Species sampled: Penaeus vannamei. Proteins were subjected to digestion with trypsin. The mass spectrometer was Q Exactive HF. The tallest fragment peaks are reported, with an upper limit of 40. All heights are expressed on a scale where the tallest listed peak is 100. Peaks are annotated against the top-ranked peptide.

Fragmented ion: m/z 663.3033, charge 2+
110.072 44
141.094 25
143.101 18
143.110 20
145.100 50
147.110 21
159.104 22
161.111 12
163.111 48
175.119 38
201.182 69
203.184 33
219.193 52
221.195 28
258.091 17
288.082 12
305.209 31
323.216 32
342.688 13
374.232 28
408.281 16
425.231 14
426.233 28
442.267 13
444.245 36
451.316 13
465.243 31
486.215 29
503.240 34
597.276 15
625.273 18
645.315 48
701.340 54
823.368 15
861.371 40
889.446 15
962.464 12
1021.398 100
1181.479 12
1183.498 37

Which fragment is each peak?
y1 +R 175.119, y4 +PC[+57.0215]A 503.240, y6 +PT 701.340, y7 +C[+57.0215] 861.371, b1 +[+304.2054]-C[+57.0215] 465.243, b2 +C[+57.0215] 625.273, b4 +PT 823.368, y4-NH3 486.215, a2 597.276

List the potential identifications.
[+304.2054]-C[+57.0215]C[+57.0215]PTPC[+57.0215]AR
Match probability: 98%

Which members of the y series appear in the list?
y1, y4, y6 and y7.

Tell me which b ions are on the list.
b1, b2 and b4.

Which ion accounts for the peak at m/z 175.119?
m/z 175.119 is due to y1, that is, the last residue (R), charge 1+.